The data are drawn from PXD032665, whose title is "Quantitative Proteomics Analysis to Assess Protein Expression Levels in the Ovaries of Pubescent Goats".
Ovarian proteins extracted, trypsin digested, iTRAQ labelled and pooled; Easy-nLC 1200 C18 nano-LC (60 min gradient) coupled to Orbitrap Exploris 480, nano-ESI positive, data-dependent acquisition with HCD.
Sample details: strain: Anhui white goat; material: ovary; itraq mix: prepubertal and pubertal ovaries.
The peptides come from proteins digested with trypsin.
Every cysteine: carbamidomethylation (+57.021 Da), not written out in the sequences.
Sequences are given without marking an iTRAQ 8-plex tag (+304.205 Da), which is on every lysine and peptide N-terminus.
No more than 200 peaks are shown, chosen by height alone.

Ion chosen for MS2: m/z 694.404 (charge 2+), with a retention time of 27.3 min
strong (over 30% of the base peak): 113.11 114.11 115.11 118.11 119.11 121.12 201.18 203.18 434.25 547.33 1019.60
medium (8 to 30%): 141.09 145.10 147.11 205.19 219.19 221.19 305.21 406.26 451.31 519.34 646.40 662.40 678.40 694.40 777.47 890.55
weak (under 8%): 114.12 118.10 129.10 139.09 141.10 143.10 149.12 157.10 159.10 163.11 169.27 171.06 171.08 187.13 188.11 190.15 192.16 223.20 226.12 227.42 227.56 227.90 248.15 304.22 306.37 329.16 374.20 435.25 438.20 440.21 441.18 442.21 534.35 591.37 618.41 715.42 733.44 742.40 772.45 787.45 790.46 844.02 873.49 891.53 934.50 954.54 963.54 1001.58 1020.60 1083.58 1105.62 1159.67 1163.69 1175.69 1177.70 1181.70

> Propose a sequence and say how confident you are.
EIVSGM(+15.99)K
Confidence: 0.98

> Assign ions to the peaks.
tag reporter (113.11), tag reporter (114.11), tag reporter (114.12), tag reporter (115.11), tag reporter (118.10), tag reporter (118.11), tag reporter (119.11), tag reporter (121.12), tag ion (305.21), a1 (406.26), b1 (434.25), b1 iso1 (435.25), y1 (451.31), a2 (519.34), y2-CH4SO (534.35), b2 (547.33), y3-CH4SO (591.37), a3 (618.41), b3 (646.40), precursor-CH4SO^2+ (662.40), y4-CH4SO (678.40), precursor^2+ (694.40), b4-H2O (715.42), b4 (733.44), y4 (742.40), y5-CH4SO (777.47), b5 (790.46), b6-CH4SO (873.49), y6-CH4SO (890.55)

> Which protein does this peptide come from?
Rho GDP-dissociation inhibitor 1 (ARHGDIA, A0A452FK82), residues 121 to 127.